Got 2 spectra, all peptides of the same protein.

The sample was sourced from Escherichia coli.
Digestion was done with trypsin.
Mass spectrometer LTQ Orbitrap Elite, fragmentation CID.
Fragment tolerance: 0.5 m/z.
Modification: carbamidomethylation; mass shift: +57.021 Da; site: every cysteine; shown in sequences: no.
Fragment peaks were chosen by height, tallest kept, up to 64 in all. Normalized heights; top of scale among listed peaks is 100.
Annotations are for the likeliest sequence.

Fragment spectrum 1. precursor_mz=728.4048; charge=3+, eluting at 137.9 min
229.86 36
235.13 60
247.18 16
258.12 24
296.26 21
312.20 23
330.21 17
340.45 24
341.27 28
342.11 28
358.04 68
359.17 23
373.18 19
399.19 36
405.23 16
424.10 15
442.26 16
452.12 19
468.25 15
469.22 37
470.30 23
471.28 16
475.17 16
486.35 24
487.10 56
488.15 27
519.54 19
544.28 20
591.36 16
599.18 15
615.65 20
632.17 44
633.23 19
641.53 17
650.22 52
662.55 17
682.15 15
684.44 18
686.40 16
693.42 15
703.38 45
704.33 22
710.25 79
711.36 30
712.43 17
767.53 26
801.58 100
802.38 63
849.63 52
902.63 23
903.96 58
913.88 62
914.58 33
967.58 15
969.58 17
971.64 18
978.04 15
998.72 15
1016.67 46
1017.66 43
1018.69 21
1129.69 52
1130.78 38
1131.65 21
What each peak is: 296.26 (y5 2+) | 358.04 (b4) | 359.17 (b4 iso1) | 373.18 (y3) | 487.10 (b5) | 591.36 (y5) | 632.17 (b6-H2O or b12-H2O 2+) | 641.53 (b12 2+) | 650.22 (b6) | 686.40 (y6-H2O) | 767.53 (y14 2+) | 801.58 (y7) | 802.38 (y7 iso1) | 902.63 (y8) | 913.88 (y16 2+) | 1016.67 (y9) | 1129.69 (y10) | 1130.78 (y10 iso1)
Putative IDs:
1. TGAQEYAPHVINTPLAFLIK (confidence 99%)

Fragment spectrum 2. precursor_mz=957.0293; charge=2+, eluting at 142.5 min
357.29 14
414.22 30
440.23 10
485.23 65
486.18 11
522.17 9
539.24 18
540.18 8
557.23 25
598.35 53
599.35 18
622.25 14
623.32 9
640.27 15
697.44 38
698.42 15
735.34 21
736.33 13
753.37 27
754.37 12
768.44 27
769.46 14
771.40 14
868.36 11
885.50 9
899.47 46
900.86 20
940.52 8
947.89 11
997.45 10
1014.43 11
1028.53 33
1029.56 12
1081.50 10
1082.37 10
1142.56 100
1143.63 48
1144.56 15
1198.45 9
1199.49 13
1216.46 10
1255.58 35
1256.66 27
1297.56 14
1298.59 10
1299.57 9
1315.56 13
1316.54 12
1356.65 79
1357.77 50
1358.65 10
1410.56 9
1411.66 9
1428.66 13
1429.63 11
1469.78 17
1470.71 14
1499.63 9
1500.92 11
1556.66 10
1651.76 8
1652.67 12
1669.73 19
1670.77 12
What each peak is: 357.29 (y3) | 414.22 (y4) | 485.23 (y5) | 486.18 (y5 iso1) | 539.24 (b5-H2O) | 557.23 (b5) | 598.35 (y6) | 599.35 (y6 iso1) | 640.27 (b6-H2O) | 697.44 (y7) | 698.42 (y7 iso1) | 735.34 (y14 2+) | 753.37 (b7-H2O) | 768.44 (y8) | 769.46 (y8 iso1) | 771.40 (b7) | 868.36 (b8-NH3) | 885.50 (b8) | 899.47 (y9) | 947.89 (prec-H2O 2+) | 997.45 (b9-NH3) | 1014.43 (b9) | 1028.53 (y10) | 1029.56 (y10 iso1) | 1142.56 (y11) | 1143.63 (y11 iso1) | 1198.45 (b11-H2O) | 1199.49 (b11-NH3) | 1216.46 (b11) | 1255.58 (y12) | 1256.66 (y12 iso1) | 1297.56 (b12-H2O) | 1315.56 (b12) | 1316.54 (b12 iso1) | 1356.65 (y13) | 1357.77 (y13 iso1) | 1411.66 (b13-NH3) | 1428.66 (b13) | 1429.63 (b13 iso1) | 1469.78 (y14) | 1470.71 (y14 iso1) | 1499.63 (b14) | 1556.66 (b15) | 1651.76 (b16-H2O) | 1669.73 (b16) | 1670.77 (b16 iso1)
Putative IDs:
1. TVDQLTLNEMAVIAGLPK (confidence 99%)

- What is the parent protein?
  Penicillin-binding protein 1A (mrcA, P02918).

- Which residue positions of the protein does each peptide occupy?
  TVDQLTLNEMAVIAGLPK (187-204), TGAQEYAPHVINTPLAFLIK (665-684).

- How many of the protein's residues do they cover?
  The covered part amounts to 38 of 850 residues (4%).